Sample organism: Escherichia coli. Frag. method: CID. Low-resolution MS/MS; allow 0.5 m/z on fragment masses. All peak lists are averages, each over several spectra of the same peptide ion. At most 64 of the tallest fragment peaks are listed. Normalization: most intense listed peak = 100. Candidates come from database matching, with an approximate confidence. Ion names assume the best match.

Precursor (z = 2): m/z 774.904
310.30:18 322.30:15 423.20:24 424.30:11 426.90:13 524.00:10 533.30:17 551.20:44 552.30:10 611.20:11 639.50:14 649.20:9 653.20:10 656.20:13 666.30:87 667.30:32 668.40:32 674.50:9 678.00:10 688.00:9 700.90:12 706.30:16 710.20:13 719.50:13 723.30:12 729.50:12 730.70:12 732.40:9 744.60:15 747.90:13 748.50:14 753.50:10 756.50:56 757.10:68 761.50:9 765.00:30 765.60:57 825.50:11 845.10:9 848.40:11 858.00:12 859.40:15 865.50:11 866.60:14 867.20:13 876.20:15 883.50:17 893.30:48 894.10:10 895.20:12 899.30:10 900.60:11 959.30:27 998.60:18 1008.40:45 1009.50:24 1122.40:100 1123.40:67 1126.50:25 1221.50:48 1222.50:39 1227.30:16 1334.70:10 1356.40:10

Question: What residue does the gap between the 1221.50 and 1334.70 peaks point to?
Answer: The spacing of 113.20 matches leucine or isoleucine (L/I), whose residue mass is 113.08.

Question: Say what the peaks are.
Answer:
| m/z | ion |
|---|---|
| 423.20 | y3 |
| 551.20 | y4 |
| 552.30 | y4 M+1 |
| 611.20 | y10++ |
| 649.20 | y5-NH3 |
| 656.20 | b6 |
| 666.30 | y5 |
| 667.30 | y5 M+1 |
| 765.60 | prec-H2O++ |
| 865.50 | b8-H2O |
| 883.50 | b8 |
| 893.30 | y7 |
| 1008.40 | y8 |
| 1009.50 | y8 M+1 |
| 1122.40 | y9 |
| 1123.40 | y9 M+1 |
| 1126.50 | b10 |
| 1221.50 | y10 |
| 1222.50 | y10 M+1 |
| 1334.70 | y11 |

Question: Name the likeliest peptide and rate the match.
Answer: LTIVNDQVDQTFR (very high)

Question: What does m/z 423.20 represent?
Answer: The signal at m/z 423.20 corresponds to y3, namely the last 3 residues (TFR), charge 1+.

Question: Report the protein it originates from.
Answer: Phosphoglucomutase (pgm, P36938), residues 255 to 267.

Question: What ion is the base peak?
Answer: mz=1122.40; ion=y9; description=the last 9 residues (NDQVDQTFR), charge 1+